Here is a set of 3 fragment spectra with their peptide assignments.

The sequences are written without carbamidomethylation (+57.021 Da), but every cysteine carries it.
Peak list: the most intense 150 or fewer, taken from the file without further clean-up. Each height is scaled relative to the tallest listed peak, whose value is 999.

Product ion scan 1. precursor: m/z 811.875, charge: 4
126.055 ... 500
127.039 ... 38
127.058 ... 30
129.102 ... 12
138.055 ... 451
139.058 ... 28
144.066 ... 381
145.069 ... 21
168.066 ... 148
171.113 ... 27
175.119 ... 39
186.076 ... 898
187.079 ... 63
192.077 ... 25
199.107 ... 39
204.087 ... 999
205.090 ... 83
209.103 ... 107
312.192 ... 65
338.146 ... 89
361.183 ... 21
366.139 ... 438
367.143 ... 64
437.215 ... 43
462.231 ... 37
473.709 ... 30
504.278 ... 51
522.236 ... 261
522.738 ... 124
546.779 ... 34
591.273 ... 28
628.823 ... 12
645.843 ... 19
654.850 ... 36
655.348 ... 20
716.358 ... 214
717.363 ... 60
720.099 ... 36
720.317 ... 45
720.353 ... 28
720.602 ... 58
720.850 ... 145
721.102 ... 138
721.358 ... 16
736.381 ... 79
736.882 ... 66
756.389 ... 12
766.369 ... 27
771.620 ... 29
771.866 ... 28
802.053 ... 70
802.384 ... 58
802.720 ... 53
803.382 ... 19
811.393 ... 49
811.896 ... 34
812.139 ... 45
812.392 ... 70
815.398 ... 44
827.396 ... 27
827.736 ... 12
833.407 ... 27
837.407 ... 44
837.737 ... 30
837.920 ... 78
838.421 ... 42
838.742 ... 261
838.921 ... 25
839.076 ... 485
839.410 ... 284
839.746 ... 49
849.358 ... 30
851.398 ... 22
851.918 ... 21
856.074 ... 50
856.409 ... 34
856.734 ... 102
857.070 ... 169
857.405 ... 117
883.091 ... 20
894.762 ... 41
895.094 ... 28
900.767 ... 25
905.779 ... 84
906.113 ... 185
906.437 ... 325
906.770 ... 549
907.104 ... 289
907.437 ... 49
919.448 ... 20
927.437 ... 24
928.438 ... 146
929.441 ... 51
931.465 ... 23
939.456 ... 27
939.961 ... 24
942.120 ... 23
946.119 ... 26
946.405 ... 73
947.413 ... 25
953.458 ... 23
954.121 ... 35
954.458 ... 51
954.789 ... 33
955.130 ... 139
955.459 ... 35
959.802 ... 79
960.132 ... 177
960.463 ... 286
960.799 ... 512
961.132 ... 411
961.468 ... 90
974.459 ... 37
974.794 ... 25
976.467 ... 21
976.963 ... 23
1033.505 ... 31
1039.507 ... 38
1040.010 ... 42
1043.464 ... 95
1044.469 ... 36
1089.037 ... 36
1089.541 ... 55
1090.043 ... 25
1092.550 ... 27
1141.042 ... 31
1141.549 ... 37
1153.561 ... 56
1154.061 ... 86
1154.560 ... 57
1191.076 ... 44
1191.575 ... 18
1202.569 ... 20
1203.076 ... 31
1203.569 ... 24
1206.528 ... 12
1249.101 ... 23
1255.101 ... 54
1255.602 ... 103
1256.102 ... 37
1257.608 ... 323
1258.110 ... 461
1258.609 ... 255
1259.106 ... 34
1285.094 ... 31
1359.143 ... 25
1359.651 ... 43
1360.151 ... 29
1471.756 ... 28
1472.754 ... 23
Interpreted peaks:
138.055,HexNAc fragment
139.058,HexNAc fragment iso1
144.066,HexNAc fragment
145.069,HexNAc fragment iso1
168.066,HexNAc-2H2O
175.119,y(1)
186.076,HexNAc-H2O
187.079,HexNAc-H2O iso1
204.087,HexNAc
205.090,HexNAc iso1
209.103,b(2)
338.146,b(3)
361.183,y(3)
366.139,HexHexNAc
367.143,HexHexNAc iso1
437.215,b(4)
462.231,y(4)
473.709,y(8)++
522.236,y(9)++
522.738,y(9)++ iso1
591.273,y(5)
645.843,b(12)-H2O++
654.850,b(12)++
655.348,b(12)++ iso1
720.317,y(6)
736.381,b(13)++
736.882,b(13)++ iso1
766.369,b(7)
838.742,Y0+++
839.076,Y0+++ iso1
839.410,Y0+++ iso2
839.746,Y0+++ iso3
849.358,y(7)
931.465,y(16)++
946.405,y(8)
947.413,y(8) iso1
1039.507,y(18)++
1040.010,y(18)++ iso1
1043.464,y(9)
1044.469,y(9) iso1
1089.037,y(19)++
1089.541,y(19)++ iso1
1090.043,y(19)++ iso2
1153.561,y(20)++
1154.061,y(20)++ iso1
1154.560,y(20)++ iso2
1206.528,y(10)
1257.608,Y0++
1258.110,Y0++ iso1
1258.609,Y0++ iso2
1259.106,Y0++ iso3
1359.143,Y1++
1359.651,Y1++ iso1
1360.151,Y1++ iso2
1471.756,b(13)
1472.754,b(13) iso1
Possible identities:
1) AHEVSEISVRTVYPPEEETGER plus O-linked sugar of composition HexNAc2Hex2 (+730.264 Da), site not determined: 90%

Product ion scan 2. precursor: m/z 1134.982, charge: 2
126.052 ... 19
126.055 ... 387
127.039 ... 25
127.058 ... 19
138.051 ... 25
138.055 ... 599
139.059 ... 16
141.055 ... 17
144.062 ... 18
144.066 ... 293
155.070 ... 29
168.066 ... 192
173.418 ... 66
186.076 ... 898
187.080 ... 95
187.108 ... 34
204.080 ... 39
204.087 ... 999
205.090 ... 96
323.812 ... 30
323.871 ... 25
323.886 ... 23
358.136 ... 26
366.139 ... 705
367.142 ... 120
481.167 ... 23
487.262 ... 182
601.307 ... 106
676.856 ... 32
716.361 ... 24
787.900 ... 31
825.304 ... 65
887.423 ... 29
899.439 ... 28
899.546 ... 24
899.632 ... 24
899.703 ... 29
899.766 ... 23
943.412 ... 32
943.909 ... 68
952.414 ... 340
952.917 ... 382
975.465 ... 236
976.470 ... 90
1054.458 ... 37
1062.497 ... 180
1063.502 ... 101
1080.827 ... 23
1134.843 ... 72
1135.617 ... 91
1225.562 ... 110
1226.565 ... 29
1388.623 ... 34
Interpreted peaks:
138.055,HexNAc fragment
139.059,HexNAc fragment iso1
144.066,HexNAc fragment
168.066,HexNAc-2H2O
186.076,HexNAc-H2O
187.080,HexNAc-H2O iso1
204.087,HexNAc
205.090,HexNAc iso1
358.136,b(3)
366.139,HexHexNAc
367.142,HexHexNAc iso1
487.262,y(4)
601.307,y(5)
825.304,b(7)-NH3
952.414,Y0++
952.917,Y0++ iso1
975.465,y(8)
976.470,y(8) iso1
1062.497,y(9)
1063.502,y(9) iso1
1225.562,y(10)
1226.565,y(10) iso1
1388.623,y(11)
Possible identities:
1) NNEGTYYSPNYNPQSR, carrying O-linked sugar of composition HexNAc1Hex1 (+365.132 Da) at an undetermined site: 90%

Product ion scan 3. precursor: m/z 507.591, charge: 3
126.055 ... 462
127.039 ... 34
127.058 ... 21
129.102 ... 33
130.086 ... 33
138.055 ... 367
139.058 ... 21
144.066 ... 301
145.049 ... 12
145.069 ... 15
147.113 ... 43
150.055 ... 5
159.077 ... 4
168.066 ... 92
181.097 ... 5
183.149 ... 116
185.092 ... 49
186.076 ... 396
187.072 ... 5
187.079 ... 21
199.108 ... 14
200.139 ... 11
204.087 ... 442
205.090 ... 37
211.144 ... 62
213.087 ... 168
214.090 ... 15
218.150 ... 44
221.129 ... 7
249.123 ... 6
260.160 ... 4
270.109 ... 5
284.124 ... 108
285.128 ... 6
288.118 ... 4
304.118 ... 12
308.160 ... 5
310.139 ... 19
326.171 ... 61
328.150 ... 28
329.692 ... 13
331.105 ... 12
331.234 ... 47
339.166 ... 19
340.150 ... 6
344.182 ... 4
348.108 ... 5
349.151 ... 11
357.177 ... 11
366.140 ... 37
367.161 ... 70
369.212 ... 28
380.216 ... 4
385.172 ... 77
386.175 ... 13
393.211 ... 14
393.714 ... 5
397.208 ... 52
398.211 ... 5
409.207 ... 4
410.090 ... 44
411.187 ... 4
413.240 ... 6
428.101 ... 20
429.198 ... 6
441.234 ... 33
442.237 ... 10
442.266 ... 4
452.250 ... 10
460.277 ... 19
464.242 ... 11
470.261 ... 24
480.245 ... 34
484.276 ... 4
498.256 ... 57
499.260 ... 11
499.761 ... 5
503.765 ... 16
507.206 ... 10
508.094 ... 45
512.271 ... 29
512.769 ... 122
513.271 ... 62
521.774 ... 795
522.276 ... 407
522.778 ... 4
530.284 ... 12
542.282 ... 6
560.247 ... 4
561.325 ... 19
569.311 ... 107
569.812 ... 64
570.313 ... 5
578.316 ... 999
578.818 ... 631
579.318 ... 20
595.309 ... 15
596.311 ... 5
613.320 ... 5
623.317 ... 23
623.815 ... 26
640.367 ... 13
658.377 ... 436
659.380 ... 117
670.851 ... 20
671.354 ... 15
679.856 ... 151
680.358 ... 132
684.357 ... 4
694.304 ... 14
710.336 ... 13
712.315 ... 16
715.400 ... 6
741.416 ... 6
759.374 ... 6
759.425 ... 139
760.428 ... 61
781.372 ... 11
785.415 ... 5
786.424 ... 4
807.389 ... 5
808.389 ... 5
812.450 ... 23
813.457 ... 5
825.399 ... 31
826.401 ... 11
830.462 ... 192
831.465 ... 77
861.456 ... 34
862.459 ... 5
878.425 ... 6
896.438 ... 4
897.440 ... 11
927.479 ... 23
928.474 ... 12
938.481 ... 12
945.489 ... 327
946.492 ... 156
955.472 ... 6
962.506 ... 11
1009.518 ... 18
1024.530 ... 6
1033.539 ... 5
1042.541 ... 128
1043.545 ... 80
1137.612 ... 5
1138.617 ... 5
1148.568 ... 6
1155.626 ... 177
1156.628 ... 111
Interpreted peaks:
129.102,y(1)-H2O
130.086,y(1)-NH3
138.055,HexNAc fragment
139.058,HexNAc fragment iso1
144.066,HexNAc fragment
145.069,HexNAc fragment iso1
147.113,y(1)
159.077,int. DA-CO
168.066,HexNAc-2H2O
181.097,int. TP-H2O
183.149,a(2)
185.092,int. PD-CO
186.076,HexNAc-H2O
187.072,int. DA
187.079,HexNAc-H2O iso1
199.108,int. TP
200.139,y(2)-H2O
204.087,HexNAc
205.090,HexNAc iso1
211.144,b(2)
213.087,int. PD
214.090,int. PD iso1
218.150,y(2)
270.109,int. DAT-H2O
284.124,int. PDA
285.128,int. PDA iso1
288.118,int. DAT
310.139,int. PTE-H2O
326.171,b(3)
328.150,int. PTE
329.692,y(6)++
331.234,y(3)
344.182,int. TEL
366.140,HexHexNAc
369.212,a(4)
385.172,int. PDAT
386.175,int. PDAT iso1
397.208,b(4)
398.211,b(4) iso1
429.198,int. TPTE
441.234,int. PTEL
442.237,int. PTEL iso1
442.266,y(4)-H2O
460.277,y(4)
464.242,y(9)-H2O++
470.261,a(5)
480.245,b(5)-H2O
498.256,b(5)
499.260,b(5) iso1
512.271,int. PTELA
512.769,y(10)-H2O++
513.271,y(10)-H2O++ iso1
521.774,y(10)++
522.276,y(10)++ iso1
522.778,y(10)++ iso2
561.325,y(5)
578.316,Y0++
578.818,Y0++ iso1
579.318,Y0++ iso2
595.309,b(6)
596.311,b(6) iso1
640.367,y(6)-H2O
658.377,y(6)
659.380,y(6) iso1
679.856,Y1++
680.358,Y1++ iso1
759.425,y(7)
760.428,y(7) iso1
812.450,y(8)-H2O
813.457,y(8)-H2O iso1
825.399,b(8)
826.401,b(8) iso1
830.462,y(8)
831.465,y(8) iso1
927.479,y(9)-H2O
928.474,y(9)-H2O iso1
938.481,b(9)
945.489,y(9)
946.492,y(9) iso1
1009.518,b(10)
1042.541,y(10)
1043.545,y(10) iso1
1155.626,Y0
1156.628,Y0 iso1
Possible identities:
1) LPDATPTELAK with O-linked sugar of composition HexNAc1Hex1 (+365.132 Da); the site is not settled: 90%

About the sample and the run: The sample was sourced from Homo sapiens. Sample details: material: serum; depletion: top 12 abundant proteins depleted; extract: Jacalin lectin enrichment (T/Tn glycopeptides), high-pH fractionated. The proteins underwent trypsin digestion. Spectra were recorded on Orbitrap Fusion using HCD fragmentation.